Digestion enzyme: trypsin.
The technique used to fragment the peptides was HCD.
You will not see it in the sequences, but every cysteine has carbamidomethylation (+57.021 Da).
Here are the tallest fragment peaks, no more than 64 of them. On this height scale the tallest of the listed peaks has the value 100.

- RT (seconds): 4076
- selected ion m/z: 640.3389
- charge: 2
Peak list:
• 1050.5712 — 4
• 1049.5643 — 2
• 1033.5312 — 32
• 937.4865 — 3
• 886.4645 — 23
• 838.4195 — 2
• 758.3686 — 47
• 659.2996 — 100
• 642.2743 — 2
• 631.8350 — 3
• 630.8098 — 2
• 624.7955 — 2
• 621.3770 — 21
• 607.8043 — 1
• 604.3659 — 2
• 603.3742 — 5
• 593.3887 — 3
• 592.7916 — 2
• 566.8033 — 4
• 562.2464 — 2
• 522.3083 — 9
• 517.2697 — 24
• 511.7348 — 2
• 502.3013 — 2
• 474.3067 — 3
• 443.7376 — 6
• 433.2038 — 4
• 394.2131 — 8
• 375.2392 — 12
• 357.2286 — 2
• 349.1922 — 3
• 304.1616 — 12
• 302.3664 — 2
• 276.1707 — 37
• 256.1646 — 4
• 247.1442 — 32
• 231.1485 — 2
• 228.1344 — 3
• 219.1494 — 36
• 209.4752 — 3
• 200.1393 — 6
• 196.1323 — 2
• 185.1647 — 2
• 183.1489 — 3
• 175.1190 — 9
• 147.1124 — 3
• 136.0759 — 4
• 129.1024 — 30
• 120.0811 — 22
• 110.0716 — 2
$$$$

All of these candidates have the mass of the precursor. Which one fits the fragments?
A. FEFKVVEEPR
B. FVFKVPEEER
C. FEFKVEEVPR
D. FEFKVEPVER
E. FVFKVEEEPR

Option B. The number of matched b and y ions is 2 for A, 15 for B, 2 for C, 3 for D and 12 for E.

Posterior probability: 99%
Peak annotations:
659.30: y_5
758.37: y_6
276.17: int. FK
219.15: a_2
1033.53: y_8
247.14: b_2
517.27: y_8²⁺
886.46: y_7
120.08: imm F
621.38: b_5
304.16: y_2
375.24: int. VFK
175.12: y_1
522.31: b_4
394.21: b_3
443.74: y_7²⁺
433.20: y_3
566.80: y_9²⁺
474.31: int. VFKV
642.27: y_5-NH3
562.25: y_4